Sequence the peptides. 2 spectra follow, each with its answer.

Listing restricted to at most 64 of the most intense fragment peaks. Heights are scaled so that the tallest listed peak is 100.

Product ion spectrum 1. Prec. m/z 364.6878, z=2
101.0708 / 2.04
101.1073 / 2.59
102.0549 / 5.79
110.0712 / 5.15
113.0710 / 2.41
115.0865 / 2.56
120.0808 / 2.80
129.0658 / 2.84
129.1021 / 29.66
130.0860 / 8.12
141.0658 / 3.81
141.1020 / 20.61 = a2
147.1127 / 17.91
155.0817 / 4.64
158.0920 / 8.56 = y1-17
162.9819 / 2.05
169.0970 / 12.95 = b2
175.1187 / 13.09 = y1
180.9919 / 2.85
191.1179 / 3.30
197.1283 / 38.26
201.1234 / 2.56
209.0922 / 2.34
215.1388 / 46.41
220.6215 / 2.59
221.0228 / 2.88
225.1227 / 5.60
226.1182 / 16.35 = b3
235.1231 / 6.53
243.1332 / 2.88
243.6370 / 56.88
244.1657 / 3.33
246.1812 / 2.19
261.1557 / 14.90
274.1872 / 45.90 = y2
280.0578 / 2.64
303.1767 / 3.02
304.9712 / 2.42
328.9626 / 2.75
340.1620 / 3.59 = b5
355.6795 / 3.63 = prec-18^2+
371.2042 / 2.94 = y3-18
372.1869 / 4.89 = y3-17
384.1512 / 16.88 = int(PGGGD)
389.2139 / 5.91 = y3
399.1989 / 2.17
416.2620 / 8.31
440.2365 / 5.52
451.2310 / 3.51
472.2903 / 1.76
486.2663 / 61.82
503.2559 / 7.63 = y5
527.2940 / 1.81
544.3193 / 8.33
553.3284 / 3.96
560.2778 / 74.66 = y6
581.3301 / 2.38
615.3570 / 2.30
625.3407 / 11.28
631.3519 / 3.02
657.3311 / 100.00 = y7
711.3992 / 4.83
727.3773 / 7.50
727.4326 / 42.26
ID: APGGGDVR, confident, 99%
Backbone bonds with an ion: 6 of 7
Residues whose order the peaks leave open: none

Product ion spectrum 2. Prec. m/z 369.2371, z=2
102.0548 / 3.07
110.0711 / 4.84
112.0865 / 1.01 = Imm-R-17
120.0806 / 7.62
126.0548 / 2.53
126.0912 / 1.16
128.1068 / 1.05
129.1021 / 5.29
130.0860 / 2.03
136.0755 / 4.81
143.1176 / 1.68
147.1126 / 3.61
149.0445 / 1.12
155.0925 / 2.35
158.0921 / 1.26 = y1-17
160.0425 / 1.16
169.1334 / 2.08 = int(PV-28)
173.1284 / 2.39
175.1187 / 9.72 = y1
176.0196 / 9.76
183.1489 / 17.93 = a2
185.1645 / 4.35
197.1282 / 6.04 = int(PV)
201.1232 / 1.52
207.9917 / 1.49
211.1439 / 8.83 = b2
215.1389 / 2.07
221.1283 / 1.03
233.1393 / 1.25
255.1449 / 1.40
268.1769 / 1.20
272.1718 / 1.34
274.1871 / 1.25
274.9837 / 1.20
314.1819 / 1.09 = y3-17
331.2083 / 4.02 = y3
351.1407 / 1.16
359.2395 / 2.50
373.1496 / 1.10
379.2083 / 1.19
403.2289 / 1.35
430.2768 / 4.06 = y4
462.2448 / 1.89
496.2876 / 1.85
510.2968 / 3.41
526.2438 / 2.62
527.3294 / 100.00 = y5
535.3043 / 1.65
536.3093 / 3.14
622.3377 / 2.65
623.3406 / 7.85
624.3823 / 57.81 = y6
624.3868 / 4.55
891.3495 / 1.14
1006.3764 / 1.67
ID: LPPVVGR, confident, 98%
Backbone bonds with an ion: 5 of 6
Residues whose order the peaks leave open: V5-G6

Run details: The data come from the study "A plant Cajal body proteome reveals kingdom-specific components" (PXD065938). Organism(s): Nicotiana benthamiana. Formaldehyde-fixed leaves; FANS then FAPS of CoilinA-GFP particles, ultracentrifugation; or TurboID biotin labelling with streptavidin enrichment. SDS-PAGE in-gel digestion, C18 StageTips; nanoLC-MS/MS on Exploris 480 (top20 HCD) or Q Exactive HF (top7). Experimental condition: material: leaf nuclear fractions and isolated Cajal bodies; extract: fluorescence-activated sorted nuclei and particles, crosslink reversed; method: label-free, Orbitrap Exploris 480, top20 HCD; pooled peak list. Enzyme used for proteolysis: trypsin. Fragment m/z values are singly charged equivalents where a charge could be assigned, and as recorded otherwise.